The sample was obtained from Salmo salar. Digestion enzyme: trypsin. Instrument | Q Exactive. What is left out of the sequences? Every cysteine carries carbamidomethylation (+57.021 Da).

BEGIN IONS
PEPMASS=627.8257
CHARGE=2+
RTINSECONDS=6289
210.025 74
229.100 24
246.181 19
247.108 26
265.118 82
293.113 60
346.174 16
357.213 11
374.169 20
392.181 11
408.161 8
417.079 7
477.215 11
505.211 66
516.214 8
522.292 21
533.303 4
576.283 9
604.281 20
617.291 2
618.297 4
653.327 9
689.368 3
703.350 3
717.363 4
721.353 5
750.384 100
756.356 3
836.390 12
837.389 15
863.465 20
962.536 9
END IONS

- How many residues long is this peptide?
  10 amino acid residues.

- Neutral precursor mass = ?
  Neutral mass = 2 × (m/z − 1.00728) = 1253.637 Da.

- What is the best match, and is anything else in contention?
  {"EYVLPMFEVK": "99%"}

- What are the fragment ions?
  y6 (750.384), a2 (265.118), PMFE internal (505.211), b2 (293.113), PM internal (229.100), y4 (522.292), b3-H2O (374.169), PMFEV internal (604.281), y7 (863.465), y2 (246.181), y3-H2O (357.213), b3 (392.181), y5 (653.327), y8 (962.536), MFE internal (408.161)